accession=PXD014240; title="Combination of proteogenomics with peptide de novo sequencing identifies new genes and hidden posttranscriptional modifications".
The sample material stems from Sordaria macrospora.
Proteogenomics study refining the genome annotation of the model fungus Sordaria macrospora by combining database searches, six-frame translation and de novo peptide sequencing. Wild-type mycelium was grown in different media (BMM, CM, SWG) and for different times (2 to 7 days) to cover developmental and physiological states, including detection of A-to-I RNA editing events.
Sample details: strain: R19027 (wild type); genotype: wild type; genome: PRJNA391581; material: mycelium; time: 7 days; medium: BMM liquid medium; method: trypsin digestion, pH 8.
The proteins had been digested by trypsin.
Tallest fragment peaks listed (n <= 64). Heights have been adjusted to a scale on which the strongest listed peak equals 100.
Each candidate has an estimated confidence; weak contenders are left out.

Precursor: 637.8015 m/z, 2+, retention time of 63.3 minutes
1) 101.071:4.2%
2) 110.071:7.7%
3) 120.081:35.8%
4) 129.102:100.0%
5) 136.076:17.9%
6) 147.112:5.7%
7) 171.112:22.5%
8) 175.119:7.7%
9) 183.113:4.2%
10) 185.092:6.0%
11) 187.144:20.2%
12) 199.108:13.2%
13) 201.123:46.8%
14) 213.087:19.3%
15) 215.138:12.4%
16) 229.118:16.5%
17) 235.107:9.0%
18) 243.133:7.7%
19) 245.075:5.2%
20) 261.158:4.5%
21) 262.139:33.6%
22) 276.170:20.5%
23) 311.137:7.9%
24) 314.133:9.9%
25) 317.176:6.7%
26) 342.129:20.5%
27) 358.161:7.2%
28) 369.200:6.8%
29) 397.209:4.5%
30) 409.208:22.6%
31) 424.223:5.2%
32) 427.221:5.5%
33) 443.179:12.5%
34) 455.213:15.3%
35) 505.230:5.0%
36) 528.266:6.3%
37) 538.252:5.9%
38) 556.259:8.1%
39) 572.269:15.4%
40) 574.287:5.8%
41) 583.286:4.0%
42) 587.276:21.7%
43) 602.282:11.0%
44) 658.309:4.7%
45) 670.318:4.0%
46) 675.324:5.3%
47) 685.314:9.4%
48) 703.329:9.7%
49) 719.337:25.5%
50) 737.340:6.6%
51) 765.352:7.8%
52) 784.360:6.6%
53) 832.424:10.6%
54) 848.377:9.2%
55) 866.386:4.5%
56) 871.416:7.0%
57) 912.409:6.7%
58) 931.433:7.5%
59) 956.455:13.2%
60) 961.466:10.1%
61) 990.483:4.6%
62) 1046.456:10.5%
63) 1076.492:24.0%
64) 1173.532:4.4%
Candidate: TPDELFYFKN(+0.98), probability 99%
Elemental formula: C61H83N11O19
Precursor error: +1.4 ppm
Bonds covered: 8 of 9
From protein: Pyruvate dehydrogenase E1 component subunit alpha, mitochondrial (SMACR_05316, A0A8S8ZWJ1)
Organism: Sordaria macrospora
Observed mass: 1273.588 Da
Stretches of unproven order: K9-N10
Peak annotations: [(262.139, "y2"), (409.208, "y3"), (572.269, "y4"), (719.337, "y5"), (832.424, "y6"), (961.466, "y7"), (1076.492, "y8"), (1173.532, "y9"), (587.276, "y9++"), (199.108, "b2"), (314.133, "b3"), (443.179, "b4"), (556.259, "b5"), (703.329, "b6"), (866.386, "b7"), (538.252, "b5-H2O"), (685.314, "b6-H2O"), (848.377, "b7-H2O"), (171.112, "a2"), (528.266, "a5"), (342.129, "internal-PDE"), (358.161, "internal-DEL"), (424.223, "internal-LFY"), (455.213, "internal-PDEL"), (505.230, "internal-DELF"), (602.282, "internal-PDELF"), (120.081, "immonium F"), (136.076, "immonium Y")]